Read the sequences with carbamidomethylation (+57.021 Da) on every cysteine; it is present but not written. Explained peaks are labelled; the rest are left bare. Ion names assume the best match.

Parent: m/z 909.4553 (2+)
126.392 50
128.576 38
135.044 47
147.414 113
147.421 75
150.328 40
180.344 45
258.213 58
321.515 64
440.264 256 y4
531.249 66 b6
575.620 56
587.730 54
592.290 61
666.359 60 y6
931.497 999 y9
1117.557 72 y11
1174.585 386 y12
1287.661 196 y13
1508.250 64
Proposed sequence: SLGDSALGGEPPAPEPPAR
Est. probability: 90%
Also possible: -
PTMs: none; Elemental formula: C78H124N22O28; Calculated mass: 1816.8955 Da; Cleavages seen: 6 of 18; Residues the ladder does not order: S1-A6, G9-E10, P11-A13, P14-E15, P16-R19

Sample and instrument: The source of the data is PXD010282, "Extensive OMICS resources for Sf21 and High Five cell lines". The study covers Spodoptera frugiperda and Trichoplusia ni. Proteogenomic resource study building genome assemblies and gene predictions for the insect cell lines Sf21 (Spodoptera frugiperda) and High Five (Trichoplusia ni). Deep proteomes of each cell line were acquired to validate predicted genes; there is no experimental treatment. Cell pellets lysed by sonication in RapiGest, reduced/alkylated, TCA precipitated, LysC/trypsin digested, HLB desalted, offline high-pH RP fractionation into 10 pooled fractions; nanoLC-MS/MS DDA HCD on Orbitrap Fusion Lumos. Recorded for this sample: strain: High Five; material: cells; extract: tryptic peptides, high pH reversed-phase prefractionated; method: MaxQuant Andromeda peak list, HCD FTMS. The proteins underwent trypsin digestion. The peak lists were processed by MaxQuant, which moves fragments of known charge to their 1+ m/z.